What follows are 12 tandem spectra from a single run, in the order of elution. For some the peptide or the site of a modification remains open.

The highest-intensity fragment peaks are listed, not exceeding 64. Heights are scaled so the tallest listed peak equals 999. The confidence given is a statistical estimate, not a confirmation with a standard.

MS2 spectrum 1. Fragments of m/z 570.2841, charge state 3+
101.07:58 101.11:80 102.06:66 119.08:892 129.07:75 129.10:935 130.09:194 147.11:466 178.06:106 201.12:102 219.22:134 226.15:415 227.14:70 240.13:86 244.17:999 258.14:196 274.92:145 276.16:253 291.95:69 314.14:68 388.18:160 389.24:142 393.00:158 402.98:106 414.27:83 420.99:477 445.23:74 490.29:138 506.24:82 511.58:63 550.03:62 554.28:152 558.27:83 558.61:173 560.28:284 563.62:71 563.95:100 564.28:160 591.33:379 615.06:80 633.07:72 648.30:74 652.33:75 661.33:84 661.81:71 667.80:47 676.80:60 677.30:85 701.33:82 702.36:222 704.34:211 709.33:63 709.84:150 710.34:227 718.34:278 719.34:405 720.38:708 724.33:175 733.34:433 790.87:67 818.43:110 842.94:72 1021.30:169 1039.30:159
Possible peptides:
1. SGKDPDRFRPDGLPK + an aluminium ion in place of three protons (+23.958 Da) (site open) - low
Annotation: Imm-K = 101.11; y_1-H2O = 129.10; y_1-NH3 = 130.09; y_1 = 147.11; y_2-H2O = 226.15; y_2-NH3 = 227.14; y_2 = 244.17; b_4 = 388.18; y_4 = 414.27; p-H2O+++ = 564.28; b_11++ = 648.30; y_11-H2O++ = 652.33; y_11++ = 661.33; b_12-H2O++ = 667.80; b_12++ = 676.80; b_12++ isotope = 677.30; y_12-H2O++ = 709.84; y_12-NH3++ = 710.34; b_13-H2O++ = 724.33; b_13++ = 733.34

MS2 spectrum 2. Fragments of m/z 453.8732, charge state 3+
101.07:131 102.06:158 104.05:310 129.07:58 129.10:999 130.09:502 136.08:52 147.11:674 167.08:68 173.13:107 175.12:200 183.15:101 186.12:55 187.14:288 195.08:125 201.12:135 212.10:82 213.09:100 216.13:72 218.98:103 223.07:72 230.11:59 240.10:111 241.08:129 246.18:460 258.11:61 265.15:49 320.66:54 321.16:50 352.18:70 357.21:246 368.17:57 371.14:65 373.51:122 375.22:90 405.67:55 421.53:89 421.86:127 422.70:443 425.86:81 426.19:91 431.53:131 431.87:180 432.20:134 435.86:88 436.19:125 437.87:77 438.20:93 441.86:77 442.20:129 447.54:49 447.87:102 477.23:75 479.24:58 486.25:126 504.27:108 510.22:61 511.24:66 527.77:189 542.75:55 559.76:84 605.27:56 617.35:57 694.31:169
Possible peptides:
1. QEMSKDLEEVK plus an aluminium ion in place of three protons (+23.958 Da), site not determined - high
Protein: Apolipoprotein A-I (APOA1, P02647) | Residues: 108-118 | Organism: Homo sapiens
Annotation: a_1 = 101.07; Imm-E = 102.06; Imm-M = 104.05; y_1-H2O = 129.10; y_1-NH3 = 130.09; y_1 = 147.11; a_2 = 230.11; b_2-H2O = 240.10; b_2-NH3 = 241.08; y_2 = 246.18; b_2 = 258.11; y_5++ = 321.16; y_3-H2O = 357.21; y_9+++ = 368.17; b_3-H2O = 371.14; y_3 = 375.22; p-H2O+++ = 447.87; y_8-H2O++ = 477.23; y_4-H2O = 510.22; y_9-H2O++ = 542.75

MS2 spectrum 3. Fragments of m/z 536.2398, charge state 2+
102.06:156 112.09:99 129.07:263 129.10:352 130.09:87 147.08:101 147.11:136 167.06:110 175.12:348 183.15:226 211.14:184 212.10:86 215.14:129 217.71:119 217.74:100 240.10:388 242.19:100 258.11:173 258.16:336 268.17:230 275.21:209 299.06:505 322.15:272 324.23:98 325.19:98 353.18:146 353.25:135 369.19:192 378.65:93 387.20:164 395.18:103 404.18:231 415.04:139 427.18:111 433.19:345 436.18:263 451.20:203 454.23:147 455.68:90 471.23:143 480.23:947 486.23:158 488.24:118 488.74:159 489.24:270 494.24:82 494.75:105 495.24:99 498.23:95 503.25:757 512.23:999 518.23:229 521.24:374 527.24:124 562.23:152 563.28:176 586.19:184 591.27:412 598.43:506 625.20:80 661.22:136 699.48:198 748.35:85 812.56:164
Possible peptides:
1. LSPLGEEM(+15.99)R + an aluminium ion in place of three protons (+23.958 Da) (site open) - low
Annotation: Imm-E = 102.06; Imm-R-NH3 = 112.09; y_1 = 175.12; y_2-CH4SO = 258.16; y_2 = 322.15; y_6-H2O++ = 378.65; y_3-CH4SO = 387.20; y_7-CH4SO++ = 404.18; y_7-H2O++ = 427.18; y_3-H2O = 433.19; y_7++ = 436.18; y_3 = 451.20; p-H2O++ = 527.24; y_4-H2O = 586.19; y_5 = 661.22

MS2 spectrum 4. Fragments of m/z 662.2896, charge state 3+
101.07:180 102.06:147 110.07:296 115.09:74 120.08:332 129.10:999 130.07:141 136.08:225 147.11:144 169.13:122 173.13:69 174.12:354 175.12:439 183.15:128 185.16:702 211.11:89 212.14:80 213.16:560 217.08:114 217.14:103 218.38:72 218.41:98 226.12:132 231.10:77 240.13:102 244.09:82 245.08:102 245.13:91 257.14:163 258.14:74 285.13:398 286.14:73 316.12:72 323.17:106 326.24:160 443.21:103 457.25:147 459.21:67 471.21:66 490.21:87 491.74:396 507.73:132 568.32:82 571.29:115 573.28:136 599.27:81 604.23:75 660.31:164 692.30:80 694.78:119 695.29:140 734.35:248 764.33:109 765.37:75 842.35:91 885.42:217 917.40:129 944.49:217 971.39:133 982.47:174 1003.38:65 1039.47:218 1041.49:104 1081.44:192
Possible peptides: unassigned

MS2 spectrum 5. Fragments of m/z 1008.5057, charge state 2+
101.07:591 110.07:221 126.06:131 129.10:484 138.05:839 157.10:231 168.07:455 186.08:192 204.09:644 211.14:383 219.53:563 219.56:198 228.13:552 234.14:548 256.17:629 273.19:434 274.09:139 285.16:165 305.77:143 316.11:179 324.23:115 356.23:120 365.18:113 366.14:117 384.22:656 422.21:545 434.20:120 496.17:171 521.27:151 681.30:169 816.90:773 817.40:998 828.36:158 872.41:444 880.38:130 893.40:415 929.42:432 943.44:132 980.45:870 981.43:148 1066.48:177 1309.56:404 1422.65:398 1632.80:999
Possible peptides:
1. VGVQPILNEHTFC(+57.02)VGMSK - very high
Calculated mass: 2014.9969 Da | Explained intensity: 63% | Protein: Haptoglobin-related protein (HPR, P00739) | Residues: 270-287 | Organism: Homo sapiens | Order taken from the database: V1-G2, P5-I6, N8-E9, S17-K18
Annotation: Imm-Q = 101.07; Imm-H = 110.07; a_2 = 129.10; b_2 = 157.10; internal PI = 211.14; internal VQ = 228.13; y_2 = 234.14; b_3 = 256.17; internal GVQ = 285.16; internal PIL = 324.23; a_4 = 356.23; y_3 = 365.18; b_4 = 384.22; y_4 = 422.21; y_5 = 521.27; y_6 = 681.30; y_14++ = 816.90; y_14++ isotope = 817.40; y_7 = 828.36; y_15-NH3++ = 872.41; y_8 = 929.42; y_9 = 1066.48; y_11 = 1309.56; y_12 = 1422.65; y_14 = 1632.80

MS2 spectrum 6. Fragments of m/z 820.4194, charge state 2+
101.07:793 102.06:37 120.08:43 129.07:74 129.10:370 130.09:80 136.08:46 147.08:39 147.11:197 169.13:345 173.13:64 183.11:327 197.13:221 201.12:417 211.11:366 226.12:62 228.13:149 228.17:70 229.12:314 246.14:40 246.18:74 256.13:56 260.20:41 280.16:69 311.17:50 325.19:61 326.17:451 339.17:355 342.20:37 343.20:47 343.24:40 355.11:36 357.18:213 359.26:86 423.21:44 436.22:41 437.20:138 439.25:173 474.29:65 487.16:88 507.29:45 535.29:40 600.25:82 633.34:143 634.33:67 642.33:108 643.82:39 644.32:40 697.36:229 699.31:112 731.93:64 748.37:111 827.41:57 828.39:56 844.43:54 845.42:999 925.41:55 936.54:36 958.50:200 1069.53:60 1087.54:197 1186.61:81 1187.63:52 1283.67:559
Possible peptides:
1. EVQPVELPNC(+57.02)N(+0.98)LVK - moderate
2. EVQPVELPN(+0.98)C(+57.02)NLVK - very low
Protein: Serum paraoxonase/arylesterase 1 (PON1, P27169) | Residues: 33-46 | Organism: Homo sapiens
Annotation for the first candidate: Imm-Q = 101.07; a_1 = 102.06; y_1-H2O = 129.10; y_1-NH3 = 130.09; y_1 = 147.11; internal PV-CO = 169.13; internal PV = 197.13; a_2 = 201.12; b_2-H2O = 211.11; internal QP = 226.12; internal VQ = 228.13; y_2-H2O = 228.17; b_2 = 229.12; y_2 = 246.18; internal VQP = 325.19; internal PVE = 326.17; b_3-H2O = 339.17; internal VEL = 342.20; b_3 = 357.18; y_3 = 359.26; y_7++ = 423.21; b_4-H2O = 436.22; b_4-NH3 = 437.20; internal PVEL = 439.25; y_4 = 474.29; internal PNC(+57.02)N(+0.98) = 487.16; b_5-H2O = 535.29; internal PNC(+57.02)N(+0.98)L = 600.25; y_11-H2O++ = 633.34; y_11++ = 642.33; y_12-H2O++ = 697.36; internal PNC(+57.02)N(+0.98)LV = 699.31; y_6 = 748.37; y_7-NH3 = 828.39; y_7 = 845.42; y_8 = 958.50; y_9-H2O = 1069.53; y_9 = 1087.54; y_10 = 1186.61; y_11 = 1283.67

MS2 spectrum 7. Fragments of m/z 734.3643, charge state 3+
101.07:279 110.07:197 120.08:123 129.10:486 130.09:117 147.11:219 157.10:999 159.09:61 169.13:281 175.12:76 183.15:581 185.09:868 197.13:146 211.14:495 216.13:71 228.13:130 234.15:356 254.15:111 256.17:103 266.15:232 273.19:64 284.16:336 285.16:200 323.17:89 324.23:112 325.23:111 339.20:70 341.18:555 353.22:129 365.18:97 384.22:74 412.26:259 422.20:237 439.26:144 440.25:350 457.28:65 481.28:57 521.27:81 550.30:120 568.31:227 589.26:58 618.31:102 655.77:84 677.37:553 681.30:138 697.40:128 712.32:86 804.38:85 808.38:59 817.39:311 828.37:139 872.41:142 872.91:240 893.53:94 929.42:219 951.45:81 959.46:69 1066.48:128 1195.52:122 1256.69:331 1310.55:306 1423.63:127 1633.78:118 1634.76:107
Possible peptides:
1. SPVGVQPILN(+0.98)EHTFC(+57.02)VGMSK - very high
Calculated mass: 2200.0657 Da | Explained intensity: 86% | Protein: Haptoglobin-related protein (HPR, P00739) | Residues: 268-287 | Organism: Homo sapiens | Order taken from the database: S1-P2, P7-I8
Annotation: Imm-Q = 101.07; Imm-H = 110.07; Imm-F = 120.08; y_1-H2O = 129.10; y_1-NH3 = 130.09; y_1 = 147.11; a_2 = 157.10; internal PV-CO = 169.13; internal PI-CO = 183.15; b_2 = 185.09; internal PV = 197.13; internal PI = 211.14; y_2-H2O = 216.13; internal VQ = 228.13; y_2 = 234.15; internal PVG = 254.15; a_3 = 256.17; b_3-H2O = 266.15; b_3 = 284.16; internal GVQ = 285.16; b_4-H2O = 323.17; internal PIL = 324.23; internal QPI = 339.20; b_4 = 341.18; internal PVGV = 353.22; y_3 = 365.18; internal VGVQ = 384.22; a_5 = 412.26; y_4 = 422.20; internal PILN(+0.98) = 439.26; b_5 = 440.25; internal PVGVQ = 481.28; y_5 = 521.27; b_6-H2O = 550.30; b_6 = 568.31; y_10-H2O++ = 589.26; y_11++ = 655.77; y_6 = 681.30; y_12++ = 712.32; y_14-H2O++ = 808.38; y_14++ = 817.39; y_7 = 828.37; y_15-H2O++ = 872.41; y_15-NH3++ = 872.91; y_8 = 929.42; y_17++ = 959.46; y_9 = 1066.48; y_10 = 1195.52; y_11 = 1310.55; y_12 = 1423.63; y_14 = 1633.78

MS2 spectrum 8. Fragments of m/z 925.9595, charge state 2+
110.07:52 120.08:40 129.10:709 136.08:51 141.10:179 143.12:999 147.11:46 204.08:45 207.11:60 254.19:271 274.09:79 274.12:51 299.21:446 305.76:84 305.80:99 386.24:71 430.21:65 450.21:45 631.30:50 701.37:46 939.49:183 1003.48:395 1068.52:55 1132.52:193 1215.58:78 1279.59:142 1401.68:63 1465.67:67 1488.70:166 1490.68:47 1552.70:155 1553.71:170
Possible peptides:
1. (+57.02)-LKSWFEPLVEDM(+15.99)QR - very low
2. LK(+57.02)SWFEPLVEDM(+15.99)QR - very low
Annotation for the first candidate: Imm-F = 120.08; a_1 = 143.12; b_2 = 299.21; b_3 = 386.24; y_3 = 450.21; y_10-H2O++ = 631.30; b_11++ = 701.37; y_8-CH4SO = 939.49; y_8 = 1003.48; y_9 = 1132.52; y_10 = 1279.59; y_11-CH4SO = 1401.68; y_11 = 1465.67; y_12-CH4SO = 1488.70; y_12 = 1552.70; y_12 isotope = 1553.71

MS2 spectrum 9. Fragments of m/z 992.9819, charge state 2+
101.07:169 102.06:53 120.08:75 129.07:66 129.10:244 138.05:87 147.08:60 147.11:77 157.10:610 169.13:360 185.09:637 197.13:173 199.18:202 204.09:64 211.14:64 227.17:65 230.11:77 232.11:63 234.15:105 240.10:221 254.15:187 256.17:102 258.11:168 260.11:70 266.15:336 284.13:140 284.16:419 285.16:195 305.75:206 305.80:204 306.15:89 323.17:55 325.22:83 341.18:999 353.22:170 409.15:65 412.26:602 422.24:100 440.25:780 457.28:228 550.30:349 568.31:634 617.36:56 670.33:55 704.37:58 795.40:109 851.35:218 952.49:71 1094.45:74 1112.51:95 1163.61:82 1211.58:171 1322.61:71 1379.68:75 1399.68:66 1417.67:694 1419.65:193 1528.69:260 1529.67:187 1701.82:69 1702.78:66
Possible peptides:
1. SPVGVQPILNEHTFC(+57.02)VGM - high
Calculated mass: 1983.9547 Da | Explained intensity: 73% | Protein: Haptoglobin-related protein (HPR, P00739) | Residues: 268-285 | Organism: Homo sapiens | Order taken from the database: S1-P2, P7-L9, N10-E11, H12-C15, V16-M18
Annotation: Imm-Q = 101.07; Imm-E = 102.06; Imm-F = 120.08; a_2 = 157.10; internal PV-CO = 169.13; b_2 = 185.09; internal PV = 197.13; internal IL-CO = 199.18; internal PI = 211.14; internal IL = 227.17; internal C(+57.02)V-CO = 232.11; internal PVG = 254.15; a_3 = 256.17; internal C(+57.02)V = 260.11; b_3-H2O = 266.15; b_3 = 284.16; internal GVQ = 285.16; y_3 = 306.15; b_4-H2O = 323.17; b_4 = 341.18; internal PVGV = 353.22; internal TFC(+57.02) = 409.15; a_5 = 412.26; b_5-H2O = 422.24; b_5 = 440.25; b_6-H2O = 550.30; b_6 = 568.31; internal PILNEH = 704.37; y_7 = 851.35; y_9 = 1094.45; y_12 = 1417.67; y_13-NH3 = 1528.69; y_15 = 1701.82

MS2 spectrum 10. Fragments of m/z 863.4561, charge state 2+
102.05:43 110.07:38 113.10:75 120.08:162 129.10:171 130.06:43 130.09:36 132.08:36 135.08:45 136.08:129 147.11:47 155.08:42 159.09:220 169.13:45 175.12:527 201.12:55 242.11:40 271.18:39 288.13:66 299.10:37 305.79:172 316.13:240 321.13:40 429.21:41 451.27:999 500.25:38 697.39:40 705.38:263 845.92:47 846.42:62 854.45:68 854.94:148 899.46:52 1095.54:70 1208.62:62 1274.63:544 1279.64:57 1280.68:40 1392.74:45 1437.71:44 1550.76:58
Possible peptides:
1. WELALGRFWDYLR via the M+1 peak - high
Calculated mass: 1723.8835 Da | Explained intensity: 74% | Protein: Apolipoprotein E (APOE, P02649) | Residues: 44-56 | Organism: Homo sapiens | Order taken from the database: W1-E2, L5-R7, F8-D10
Annotation: Imm-E = 102.05; Imm-F = 120.08; Imm-Y = 136.08; Imm-W = 159.09; y_1 = 175.12; y_2-NH3 = 271.18; a_2 = 288.13; b_2 = 316.13; b_3 = 429.21; y_3 = 451.27; b_4 = 500.25; y_11++ = 705.38; y_6 = 899.46; y_8-NH3 = 1095.54; y_9-NH3 = 1208.62; b_10 = 1274.63; y_10-NH3 = 1279.64; y_11-NH3 = 1392.74; b_11 = 1437.71; b_12 = 1550.76

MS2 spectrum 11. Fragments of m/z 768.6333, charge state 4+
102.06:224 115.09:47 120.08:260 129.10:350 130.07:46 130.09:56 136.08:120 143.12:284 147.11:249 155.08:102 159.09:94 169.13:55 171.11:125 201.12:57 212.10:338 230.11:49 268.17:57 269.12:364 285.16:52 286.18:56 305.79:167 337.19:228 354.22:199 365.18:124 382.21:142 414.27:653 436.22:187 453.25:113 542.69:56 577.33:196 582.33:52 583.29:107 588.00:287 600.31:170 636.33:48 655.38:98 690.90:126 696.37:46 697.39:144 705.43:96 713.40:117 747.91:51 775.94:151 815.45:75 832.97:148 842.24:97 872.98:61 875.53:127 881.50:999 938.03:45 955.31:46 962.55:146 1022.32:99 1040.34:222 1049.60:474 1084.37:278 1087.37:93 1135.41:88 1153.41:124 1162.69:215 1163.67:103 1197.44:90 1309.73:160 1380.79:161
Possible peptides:
1. GIETGSEDLEILPNGLAFISSGLKYPGIK with an iron(III) ion in place of three protons (+52.911 Da) (unlocalised) - high
Protein: Serum paraoxonase/arylesterase 1 (PON1, P27169) | Residues: 47-75 | Organism: Homo sapiens
Annotation: Imm-E = 102.06; Imm-F = 120.08; y_1-H2O = 129.10; y_1-NH3 = 130.09; Imm-Y = 136.08; a_2 = 143.12; y_1 = 147.11; internal PG = 155.08; b_2 = 171.11; internal IS = 201.12; internal PN = 212.10; internal PGI = 268.17; internal PNG = 269.12; internal NGL = 285.16; internal LPNG = 382.21; y_4 = 414.27; internal PNGLA = 453.25; y_5 = 577.33; y_17+++ = 588.00; internal PNGLAF = 600.31; y_12++ = 655.38; y_13++ = 690.90; y_6 = 705.43; y_15++ = 775.94; y_16++ = 832.97; b_8 = 842.24; y_17-NH3++ = 872.98; y_8 = 875.53; y_17++ = 881.50; y_18++ = 938.03; b_9 = 955.31; y_9 = 962.55; y_10 = 1049.60; b_10 = 1084.37; y_11 = 1162.69; b_11 = 1197.44; y_12 = 1309.73; y_13 = 1380.79

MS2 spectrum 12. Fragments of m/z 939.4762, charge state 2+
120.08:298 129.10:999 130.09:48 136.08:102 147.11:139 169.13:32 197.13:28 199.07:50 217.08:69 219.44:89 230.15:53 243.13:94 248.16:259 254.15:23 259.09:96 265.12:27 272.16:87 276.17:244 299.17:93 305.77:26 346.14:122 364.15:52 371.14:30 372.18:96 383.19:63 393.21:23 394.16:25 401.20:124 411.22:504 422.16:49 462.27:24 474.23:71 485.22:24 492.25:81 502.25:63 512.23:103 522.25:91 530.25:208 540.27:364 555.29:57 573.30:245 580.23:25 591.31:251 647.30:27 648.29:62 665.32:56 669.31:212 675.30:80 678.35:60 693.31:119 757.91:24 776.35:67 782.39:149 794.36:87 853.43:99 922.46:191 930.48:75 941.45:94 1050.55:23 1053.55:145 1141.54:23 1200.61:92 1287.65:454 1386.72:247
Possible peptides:
1. ESFKVSFLSALEEYTK - very high
Calculated mass: 1876.9458 Da | Explained intensity: 81% | Protein: Apolipoprotein A-I (APOA1, P02647) | Residues: 247-262 | Organism: Homo sapiens | Order taken from the database: E1-S2, L8-S9
Annotation: Imm-F = 120.08; y_1-H2O = 129.10; y_1-NH3 = 130.09; Imm-Y = 136.08; y_1 = 147.11; b_2-H2O = 199.07; b_2 = 217.08; y_2-H2O = 230.15; internal LE = 243.13; y_2 = 248.16; internal LSA-H2O = 254.15; internal EE = 259.09; internal YT = 265.12; internal LSA = 272.16; internal FK = 276.17; b_3-H2O = 346.14; b_3 = 364.15; internal LEE = 372.18; y_3-H2O = 393.21; internal EYT = 394.16; internal SALE = 401.20; y_3 = 411.22; internal EEY = 422.16; internal SFKV = 462.27; b_4-H2O = 474.23; b_4 = 492.25; y_4-H2O = 522.25; y_4 = 540.27; b_5-H2O = 573.30; b_5 = 591.31; y_5 = 669.31; b_6 = 678.35; y_13++ = 757.91; y_6 = 782.39; y_7 = 853.43; y_8-H2O = 922.46; p-H2O++ = 930.48; y_9 = 1053.55; y_10 = 1200.61; y_11 = 1287.65; y_12 = 1386.72

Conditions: Sample origin: Homo sapiens. Recorded for this sample: material: HDL from plasma; clinical group: hemodialysis, non-diabetic. Proteolysis: trypsin. Instrument: Q Exactive.